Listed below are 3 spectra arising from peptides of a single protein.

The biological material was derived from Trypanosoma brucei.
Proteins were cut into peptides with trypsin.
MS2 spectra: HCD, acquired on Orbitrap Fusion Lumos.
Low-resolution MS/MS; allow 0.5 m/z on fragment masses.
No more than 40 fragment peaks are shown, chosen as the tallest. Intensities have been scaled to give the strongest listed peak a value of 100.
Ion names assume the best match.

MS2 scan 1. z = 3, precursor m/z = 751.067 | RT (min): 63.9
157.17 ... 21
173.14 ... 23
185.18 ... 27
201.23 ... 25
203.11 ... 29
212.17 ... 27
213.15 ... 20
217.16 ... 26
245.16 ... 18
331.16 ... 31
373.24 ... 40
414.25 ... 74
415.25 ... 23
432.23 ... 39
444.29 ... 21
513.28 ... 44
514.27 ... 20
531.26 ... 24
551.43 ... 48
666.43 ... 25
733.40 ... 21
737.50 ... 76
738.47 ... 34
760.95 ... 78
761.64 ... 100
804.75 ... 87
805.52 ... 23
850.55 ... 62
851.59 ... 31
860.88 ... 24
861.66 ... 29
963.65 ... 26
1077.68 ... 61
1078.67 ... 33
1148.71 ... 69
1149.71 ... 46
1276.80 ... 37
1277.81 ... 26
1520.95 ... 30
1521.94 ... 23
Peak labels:
y4: 551.43
y5 +D: 666.43
y6 +A: 737.50
y7 +I: 850.55
y8 +L: 963.65
y9 +N: 1077.68
y10 +A: 1148.71
y11 +Q: 1276.80
y13 +PF: 1520.95
y13++: 760.95
y14++ +S: 804.75
y15++ +I: 860.88
b2 +SD: 203.11
b3 +Q: 331.16
b4 +T: 432.23
b5 +V: 531.26
b2-H2O: 185.18
b4-H2O: 414.25
b5-H2O: 513.28
y6 M+1: 738.47
y7 M+1: 851.59
y9 M+1: 1078.67
y10 M+1: 1149.71
y11 M+1: 1277.81
y13 M+1: 1521.94
ID: SDQTVISPFQANLIADTFRK, probability 0.99

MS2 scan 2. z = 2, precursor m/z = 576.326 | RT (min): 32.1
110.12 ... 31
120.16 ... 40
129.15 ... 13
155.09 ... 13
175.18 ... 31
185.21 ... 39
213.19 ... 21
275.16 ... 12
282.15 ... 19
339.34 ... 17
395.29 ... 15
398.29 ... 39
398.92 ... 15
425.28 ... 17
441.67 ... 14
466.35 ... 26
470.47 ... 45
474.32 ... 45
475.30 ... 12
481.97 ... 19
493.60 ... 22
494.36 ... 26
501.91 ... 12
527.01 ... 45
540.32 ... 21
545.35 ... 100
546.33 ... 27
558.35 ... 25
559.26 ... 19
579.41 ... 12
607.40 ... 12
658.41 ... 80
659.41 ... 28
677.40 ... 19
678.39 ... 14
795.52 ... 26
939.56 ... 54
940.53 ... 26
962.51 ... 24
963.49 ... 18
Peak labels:
y1 +R: 175.18
y4 +PMA: 474.32
y5 +A: 545.35
y6 +I: 658.41
y7 +H: 795.52
y7++: 398.29
y9 +GS: 939.56
y9++: 470.47
y10++ +L: 527.01
b2 +VL: 213.19
b5 +GSH: 494.36
b6 +I: 607.40
b4-H2O: 339.34
a2: 185.21
a5: 466.35
a6: 579.41
Imm-H: 110.12
y4 M+1: 475.30
y5 M+1: 546.33
y6 M+1: 659.41
y9 M+1: 940.53
ID: VLGSHIAPMAR, probability 0.99

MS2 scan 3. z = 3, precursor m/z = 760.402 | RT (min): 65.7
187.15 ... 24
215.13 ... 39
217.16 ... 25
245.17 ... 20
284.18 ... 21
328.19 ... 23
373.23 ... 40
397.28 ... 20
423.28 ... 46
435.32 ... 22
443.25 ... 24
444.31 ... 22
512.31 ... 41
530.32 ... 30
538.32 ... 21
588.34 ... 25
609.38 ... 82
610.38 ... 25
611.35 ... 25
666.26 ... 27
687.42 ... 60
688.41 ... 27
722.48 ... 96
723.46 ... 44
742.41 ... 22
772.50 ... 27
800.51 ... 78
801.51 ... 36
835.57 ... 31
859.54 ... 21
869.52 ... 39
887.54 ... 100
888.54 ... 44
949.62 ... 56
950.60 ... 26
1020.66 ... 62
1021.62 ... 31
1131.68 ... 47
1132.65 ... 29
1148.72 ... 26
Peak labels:
y3 +TFR: 423.28
y4 +D: 538.32
y5 +A: 609.38
y6 +I: 722.48
y7 +L: 835.57
y8 +N: 949.62
y9 +A: 1020.66
y10 +Q: 1148.72
b5: 588.34
b6 +V: 687.42
b7 +I: 800.51
b8 +S: 887.54
b10 +PF: 1131.68
b12++ +QA: 666.26
b8-H2O: 869.52
a7: 772.50
a8: 859.54
y5 M+1: 610.38
b6 M+1: 688.41
y6 M+1: 723.46
b7 M+1: 801.51
b8 M+1: 888.54
y8 M+1: 950.60
y9 M+1: 1021.62
b10 M+1: 1132.65
ID: RSDQTVISPFQANLIADTFR, probability 0.99

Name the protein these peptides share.
RNA-editing substrate-binding complex 8 protein HEAT repeats domain-containing protein (Tb10.6k15.0150, Q389W4).

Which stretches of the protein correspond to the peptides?
RSDQTVISPFQANLIADTFR (74-93), SDQTVISPFQANLIADTFRK (75-94), VLGSHIAPMAR (470-480).

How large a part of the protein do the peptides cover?
Covered residues: 32/545 (6%).